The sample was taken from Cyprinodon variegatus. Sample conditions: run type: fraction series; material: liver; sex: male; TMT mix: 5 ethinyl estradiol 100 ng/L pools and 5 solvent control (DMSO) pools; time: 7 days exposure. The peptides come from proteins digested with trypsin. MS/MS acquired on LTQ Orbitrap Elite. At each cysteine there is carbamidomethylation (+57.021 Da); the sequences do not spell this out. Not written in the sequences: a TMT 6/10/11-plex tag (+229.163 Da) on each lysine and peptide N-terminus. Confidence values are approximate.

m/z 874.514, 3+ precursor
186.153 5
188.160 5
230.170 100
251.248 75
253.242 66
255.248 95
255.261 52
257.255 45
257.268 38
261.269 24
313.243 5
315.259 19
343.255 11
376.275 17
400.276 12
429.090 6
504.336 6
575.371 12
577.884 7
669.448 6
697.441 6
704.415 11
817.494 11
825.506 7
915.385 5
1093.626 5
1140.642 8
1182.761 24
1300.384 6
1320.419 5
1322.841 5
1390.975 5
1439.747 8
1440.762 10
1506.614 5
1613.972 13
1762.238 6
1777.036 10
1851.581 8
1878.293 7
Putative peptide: IGPSLQKPFSQYLEAQK 0.99
Modified residues: only the fixed ones | Calculated monoisotopic mass: 2620.5197 Da | Explained intensity: 31% | Protein match: Vacuole membrane protein 1 (A0A3Q2CZY9) | Location: 327-343 | Taxon: Cyprinodon variegatus | Precursor neutral mass: 2620.520 Da
Identified fragments: 376.275 is y1; 504.336 is y2; 575.371 is y3; 704.415 is y4; 817.494 is y5; 343.255 is b1; 400.276 is b2; 697.441 is b5; 825.506 is b6; 1182.761 is b7; 315.259 is a1; 669.448 is a5; 230.170 is tag ion